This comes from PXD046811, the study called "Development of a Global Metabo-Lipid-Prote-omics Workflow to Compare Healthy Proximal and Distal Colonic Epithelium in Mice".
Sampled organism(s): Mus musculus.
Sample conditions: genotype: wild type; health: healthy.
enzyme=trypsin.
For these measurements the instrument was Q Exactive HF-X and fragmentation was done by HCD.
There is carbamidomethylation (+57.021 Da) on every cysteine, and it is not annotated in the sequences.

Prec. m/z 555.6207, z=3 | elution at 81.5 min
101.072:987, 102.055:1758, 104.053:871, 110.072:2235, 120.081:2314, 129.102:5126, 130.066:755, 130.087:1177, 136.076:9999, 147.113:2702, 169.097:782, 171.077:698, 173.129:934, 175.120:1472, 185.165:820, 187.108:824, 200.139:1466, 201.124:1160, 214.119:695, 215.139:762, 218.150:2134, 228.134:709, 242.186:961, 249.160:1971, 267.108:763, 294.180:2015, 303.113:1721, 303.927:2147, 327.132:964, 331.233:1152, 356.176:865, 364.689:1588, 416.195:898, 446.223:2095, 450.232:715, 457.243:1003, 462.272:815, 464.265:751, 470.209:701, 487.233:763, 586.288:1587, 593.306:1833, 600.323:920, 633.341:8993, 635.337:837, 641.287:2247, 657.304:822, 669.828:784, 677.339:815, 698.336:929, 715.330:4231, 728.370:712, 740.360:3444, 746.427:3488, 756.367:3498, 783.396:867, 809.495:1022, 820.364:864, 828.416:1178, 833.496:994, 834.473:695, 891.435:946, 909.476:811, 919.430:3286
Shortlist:
1. VNIHEYYLGNMLAK (firm)
Modifications: none
Molecular formula: C76H117N19O21S
Precursor mass error: +0.6 ppm
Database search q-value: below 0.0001
Species: Mus musculus
Measured neutral mass: 1663.840 Da
Residues whose order the peaks leave open: G9-N10
Fragment assignments: 102.055 = imm. E, 104.053 = imm. M, 110.072 = imm. H, 129.102 = y1-H2O, 130.087 = y1-NH3, 136.076 = imm. Y, 147.113 = y1, 200.139 = y2-H2O, 201.124 = y2-NH3, 214.119 = b2, 218.150 = y2, 228.134 = NI internal, 267.108 = HE internal, 303.113 = GNM internal, 327.132 = YY internal, 331.233 = y3, 416.195 = LGNM internal, 462.272 = y4, 464.265 = b4, 593.306 = b5, 633.341 = y6, 669.828 = y11^2+, 728.370 = a6, 746.427 = y7, 756.367 = b6, 783.396 = y13^2+, 891.435 = a7, 909.476 = y8, 919.430 = b7